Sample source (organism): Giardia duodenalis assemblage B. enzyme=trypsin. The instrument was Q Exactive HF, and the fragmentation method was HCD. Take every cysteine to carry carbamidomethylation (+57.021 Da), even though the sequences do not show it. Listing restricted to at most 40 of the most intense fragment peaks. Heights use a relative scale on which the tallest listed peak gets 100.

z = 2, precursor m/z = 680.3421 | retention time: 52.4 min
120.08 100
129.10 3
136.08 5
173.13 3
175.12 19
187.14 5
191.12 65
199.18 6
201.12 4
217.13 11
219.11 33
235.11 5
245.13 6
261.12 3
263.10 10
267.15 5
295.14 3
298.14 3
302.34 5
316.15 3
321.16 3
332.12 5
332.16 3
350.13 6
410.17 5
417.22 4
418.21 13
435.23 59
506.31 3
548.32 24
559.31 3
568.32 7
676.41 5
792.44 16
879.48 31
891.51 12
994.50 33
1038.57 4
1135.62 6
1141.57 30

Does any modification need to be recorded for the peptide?
No, none to report.

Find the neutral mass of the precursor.
By the relation M = (m/z − 1.00728) × 2, M is 1358.670 Da.

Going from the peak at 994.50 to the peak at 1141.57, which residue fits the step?
Taking the difference yields 147.07, in agreement with phenylalanine (F), residue mass 147.07.

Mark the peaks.
175.12 y1; 435.23 y3; 548.32 y4; 792.44 y6; 879.48 y7; 994.50 y8; 1141.57 y9; 219.11 b2; 321.16 y2-NH3; 418.21 y3-NH3; 191.12 a2; 173.13 SL-CO internal; 201.12 SL internal; 235.11 FD-CO internal; 261.12 PY internal; 263.10 FD internal; 267.15 FF-CO internal; 295.14 FF internal; 298.14 DSL-H2O internal; 316.15 DSL internal; 332.12 FDS-H2O internal; 332.16 SLM internal; 350.13 FDS internal; 410.17 FFD internal; 120.08 F immonium; 136.08 Y immonium

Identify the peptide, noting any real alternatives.
1. AFFDSLMIPYR (confidence 0.99)

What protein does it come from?
serine--tRNA ligase (QR46_0055, A0A132P0Q9), residues 342 to 352.

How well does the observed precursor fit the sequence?
Calculated m/z 680.3419 implies an error of +0.3 ppm.

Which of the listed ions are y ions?
y1, y3, y4, y6, y7, y8 and y9.

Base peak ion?
m/z 120.08 is assigned as F immonium, that is, the immonium ion of phenylalanine.